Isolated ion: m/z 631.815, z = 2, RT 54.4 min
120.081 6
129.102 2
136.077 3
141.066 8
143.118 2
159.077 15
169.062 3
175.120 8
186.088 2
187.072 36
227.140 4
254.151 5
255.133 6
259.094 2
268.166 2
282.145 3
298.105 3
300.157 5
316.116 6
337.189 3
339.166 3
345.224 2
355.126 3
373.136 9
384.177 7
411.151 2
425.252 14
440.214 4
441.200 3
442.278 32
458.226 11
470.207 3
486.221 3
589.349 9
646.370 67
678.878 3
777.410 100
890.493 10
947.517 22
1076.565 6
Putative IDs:
#1 GEEGIMGFPGLR (secure)
Modified residues: none
Elemental formula: C55H87N15O17S
Monoisotopic mass: 1261.6125 Da
Matched intensity: 86%
Neutral mass: 1261.615 Da
Residues whose order the peaks leave open: G1-E2, G10-L11
What each peak is: 120.081 -> Imm-F; 159.077 -> a_2; 169.062 -> b_2-H2O; 175.120 -> y_1; 187.072 -> b_2; 259.094 -> int(EE); 268.166 -> int(PGL); 282.145 -> int(EGI-H2O); 298.105 -> b_3-H2O; 300.157 -> int(EGI); 316.116 -> b_3; 345.224 -> y_3; 355.126 -> b_4-H2O; 373.136 -> b_4; 425.252 -> y_4-NH3; 442.278 -> y_4; 458.226 -> a_5; 486.221 -> b_5; 589.349 -> y_5; 646.370 -> y_6; 777.410 -> y_7; 890.493 -> y_8; 947.517 -> y_9; 1076.565 -> y_10

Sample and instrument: The sample is from Homo sapiens. The protein sample was treated with trypsin for digestion. These are HCD spectra.